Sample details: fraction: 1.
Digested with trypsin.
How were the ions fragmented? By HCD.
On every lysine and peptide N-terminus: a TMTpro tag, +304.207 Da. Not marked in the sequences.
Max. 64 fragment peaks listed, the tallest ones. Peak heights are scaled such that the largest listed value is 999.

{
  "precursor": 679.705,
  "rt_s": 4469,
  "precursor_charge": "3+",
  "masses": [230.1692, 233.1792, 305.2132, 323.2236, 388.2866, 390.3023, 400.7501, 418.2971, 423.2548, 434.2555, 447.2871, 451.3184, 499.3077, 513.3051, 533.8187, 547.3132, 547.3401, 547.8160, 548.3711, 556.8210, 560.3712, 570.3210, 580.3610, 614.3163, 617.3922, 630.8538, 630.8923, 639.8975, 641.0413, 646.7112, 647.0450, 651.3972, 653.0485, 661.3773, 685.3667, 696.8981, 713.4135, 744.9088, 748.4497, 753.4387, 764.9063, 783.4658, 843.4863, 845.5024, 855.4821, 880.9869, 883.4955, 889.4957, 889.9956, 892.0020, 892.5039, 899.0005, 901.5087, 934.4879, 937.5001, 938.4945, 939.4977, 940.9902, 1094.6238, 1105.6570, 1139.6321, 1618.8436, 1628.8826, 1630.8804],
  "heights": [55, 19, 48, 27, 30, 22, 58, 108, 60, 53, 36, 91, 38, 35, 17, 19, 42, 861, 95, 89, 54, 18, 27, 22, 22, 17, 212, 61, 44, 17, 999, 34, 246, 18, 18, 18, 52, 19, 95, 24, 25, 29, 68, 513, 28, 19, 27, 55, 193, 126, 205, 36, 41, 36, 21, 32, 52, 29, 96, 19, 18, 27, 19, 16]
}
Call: ELPRPGAS[Phospho]PPAEK (0.99)
PTMs: phosphorylation on S8
Formula: C75[13C]14H148N19[15N]4O28P
Monoisotopic mass: 2036.0953 Da
Matched intensity: 57%
Cleavages seen: 9 of 12
Observed mass: 2036.093 Da
Order taken from the database: P3-R4, P5-A7
Peak identities: precursor-H3PO4+++ at 647.0450; b8-H3PO4++ at 547.8160; y5+ at 845.5024; b8-H3PO4+ at 1094.6238; y4+ at 748.4497; y1+ at 451.3184; y5++ at 423.2548; b4++ at 400.7501; b1+ at 434.2555; whole tag at 305.2132; b2+ at 547.3401; b7++ at 513.3051; y3+ at 651.3972; b4-NH3+ at 783.4658; y2+ at 580.3610; y12-H3PO4++ at 753.4387; b12-H3PO4++ at 744.9088; y9-H3PO4+ at 1139.6321; y11-H3PO4++ at 696.8981; y9-H3PO4++ at 570.3210